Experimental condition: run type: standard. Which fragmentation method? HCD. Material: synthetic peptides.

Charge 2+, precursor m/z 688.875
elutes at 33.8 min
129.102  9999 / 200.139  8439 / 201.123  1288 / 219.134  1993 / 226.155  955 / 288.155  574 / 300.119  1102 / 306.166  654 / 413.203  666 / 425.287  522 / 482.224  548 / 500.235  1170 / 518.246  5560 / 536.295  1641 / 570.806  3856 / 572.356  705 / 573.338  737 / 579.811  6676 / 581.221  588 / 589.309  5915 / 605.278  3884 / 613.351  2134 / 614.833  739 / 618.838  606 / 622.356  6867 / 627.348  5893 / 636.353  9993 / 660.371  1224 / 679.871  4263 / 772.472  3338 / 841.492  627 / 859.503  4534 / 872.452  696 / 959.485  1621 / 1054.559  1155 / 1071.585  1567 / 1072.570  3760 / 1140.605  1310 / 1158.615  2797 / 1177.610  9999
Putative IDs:
1. AKPKFSISPDSLS	firm
Modified residues: none | Monoisotopic mass: 1375.7347 Da | Precursor neutral mass: 1375.735 Da
Fragment ions: 219.134 (y2); 306.166 (y3); 518.246 (y5); 605.278 (y6); 1177.610 (y11); 589.309 (y11²⁺); 200.139 (b2); 425.287 (b4); 572.356 (b5); 772.472 (b7); 859.503 (b8); 1071.585 (b10); 536.295 (b10²⁺); 1158.615 (b11); 579.811 (b11²⁺); 636.353 (b12²⁺); 201.123 (y2-H2O); 288.155 (y3-H2O); 500.235 (y5-H2O); 841.492 (b8-H2O); 1054.559 (b10-NH3); 1140.605 (b11-H2O); 570.806 (b11-H2O²⁺); 627.348 (b12-H2O²⁺); 679.871 (p-H2O²⁺); 226.155 (internal-KP); 300.119 (internal-SPD); 413.203 (internal-ISPD); 573.338 (internal-PKFSI); 660.371 (internal-PKFSIS)